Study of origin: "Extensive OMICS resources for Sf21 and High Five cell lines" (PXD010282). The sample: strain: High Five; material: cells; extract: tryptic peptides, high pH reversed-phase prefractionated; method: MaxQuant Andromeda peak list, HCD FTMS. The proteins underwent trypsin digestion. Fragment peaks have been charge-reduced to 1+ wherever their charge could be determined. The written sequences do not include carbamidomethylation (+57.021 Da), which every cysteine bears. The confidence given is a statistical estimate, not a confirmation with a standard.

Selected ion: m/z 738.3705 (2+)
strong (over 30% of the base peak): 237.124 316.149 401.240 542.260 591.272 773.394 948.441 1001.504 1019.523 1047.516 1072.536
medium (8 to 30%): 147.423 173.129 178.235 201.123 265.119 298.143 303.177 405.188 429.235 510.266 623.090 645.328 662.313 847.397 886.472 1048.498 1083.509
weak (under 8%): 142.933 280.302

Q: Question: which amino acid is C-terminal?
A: K, lysine.

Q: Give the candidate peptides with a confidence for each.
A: {"ISDIVTNAADNTNK": "almost certain"}

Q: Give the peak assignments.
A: 173.129 -> a2, 201.123 -> b2, 298.143 -> b3-H2O, 316.149 -> b3, 401.240 -> a4, 429.235 -> b4, 591.272 -> y5, 662.313 -> y6, 847.397 -> y8, 948.441 -> y9, 1047.516 -> y10